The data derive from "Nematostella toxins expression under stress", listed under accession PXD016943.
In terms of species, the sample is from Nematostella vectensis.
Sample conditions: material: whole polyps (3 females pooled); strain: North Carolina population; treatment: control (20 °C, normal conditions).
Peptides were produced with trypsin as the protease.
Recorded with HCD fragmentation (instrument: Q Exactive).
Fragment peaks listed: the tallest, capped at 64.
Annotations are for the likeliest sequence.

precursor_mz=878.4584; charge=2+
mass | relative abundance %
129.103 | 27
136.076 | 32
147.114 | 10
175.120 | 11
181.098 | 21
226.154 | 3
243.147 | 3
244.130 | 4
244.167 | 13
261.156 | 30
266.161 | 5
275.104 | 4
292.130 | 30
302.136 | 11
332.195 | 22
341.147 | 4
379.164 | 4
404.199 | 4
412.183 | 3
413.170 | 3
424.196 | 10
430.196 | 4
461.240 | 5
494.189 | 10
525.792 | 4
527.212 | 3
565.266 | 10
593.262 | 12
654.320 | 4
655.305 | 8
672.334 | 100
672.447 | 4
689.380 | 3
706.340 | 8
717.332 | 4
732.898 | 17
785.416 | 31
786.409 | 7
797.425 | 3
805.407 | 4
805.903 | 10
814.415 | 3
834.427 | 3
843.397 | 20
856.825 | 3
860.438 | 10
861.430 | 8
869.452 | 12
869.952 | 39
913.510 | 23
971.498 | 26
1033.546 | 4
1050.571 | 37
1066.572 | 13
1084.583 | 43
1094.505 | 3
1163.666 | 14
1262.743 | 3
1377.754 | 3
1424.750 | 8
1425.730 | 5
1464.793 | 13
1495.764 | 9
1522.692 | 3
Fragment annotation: 129.10 -> y1-H2O, 136.08 -> Y immonium, 147.11 -> y1, 243.15 -> y2-H2O, 244.13 -> y2-NH3, 261.16 -> y2, 266.16 -> int. HK, 275.10 -> b2-NH3, 292.13 -> b2, 302.14 -> int. SDV, 332.20 -> y3, 341.15 -> int. PNE, 379.16 -> b3, 412.18 -> int. PNEA, 430.20 -> int. QSDV, 461.24 -> y4, 494.19 -> b4, 525.79 -> y9++, 565.27 -> a5, 593.26 -> b5, 654.32 -> y6-H2O, 655.31 -> y6-NH3, 672.33 -> y6, 689.38 -> y12++, 706.34 -> b6, 732.90 -> y13++, 785.42 -> y7, 805.41 -> b14++, 843.40 -> b7, 869.45 -> parent-H2O++, 869.95 -> parent-NH3++, 913.51 -> y8, 971.50 -> b8, 1033.55 -> y9-NH3, 1050.57 -> y9, 1066.57 -> b9-H2O, 1084.58 -> b9, 1163.67 -> y10, 1262.74 -> y11, 1377.75 -> y12, 1464.79 -> y13, 1495.76 -> b13
Suggested sequence: YQSDVIHKIPNEANK [99%]
Modified residues: none
Molecular formula: C77H122N22O25
Intensity explained: 82%
Backbone bonds with an ion: 12 of 14
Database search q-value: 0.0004
Neutral mass: 1754.902 Da
Cleavage: one end was not made by the enzyme
Order not fixed by the main ion series: Y1-Q2, P10-N11